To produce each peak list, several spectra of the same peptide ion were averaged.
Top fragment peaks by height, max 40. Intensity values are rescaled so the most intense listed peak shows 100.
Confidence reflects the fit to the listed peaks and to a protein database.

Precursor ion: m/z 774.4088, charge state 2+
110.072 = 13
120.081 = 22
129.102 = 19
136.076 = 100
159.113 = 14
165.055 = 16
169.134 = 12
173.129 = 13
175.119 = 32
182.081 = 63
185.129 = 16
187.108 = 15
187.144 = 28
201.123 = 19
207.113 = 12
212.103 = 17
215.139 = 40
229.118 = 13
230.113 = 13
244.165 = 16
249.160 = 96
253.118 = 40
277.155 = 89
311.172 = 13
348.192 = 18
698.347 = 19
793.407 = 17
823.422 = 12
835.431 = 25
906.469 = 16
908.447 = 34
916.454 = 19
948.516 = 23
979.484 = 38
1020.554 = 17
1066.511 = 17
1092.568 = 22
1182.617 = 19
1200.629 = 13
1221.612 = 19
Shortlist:
- IYAPVGTHETLLAY: highly likely, 90%
Mods: none
Intensity explained: 50%
Cleavages seen: 5 of 13
Source protein: Bifunctional protein PutA (putA, P09546)
Residues: 539-552
Species: Escherichia coli
Order not shown by the fragments: I1-Y2, P4-L11
Peak assignments: y1 = 182.08, y2 = 253.12, y11 = 1200.63, b2 = 277.16, b3 = 348.19, b11 = 1182.62, a2 = 249.16, LA internal = 185.13, TL-CO internal = 187.14, TL internal = 215.14, imm. H = 110.07, imm. Y = 136.08

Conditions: The sample analysed here came from Escherichia coli. Fragmentation was carried out by HCD.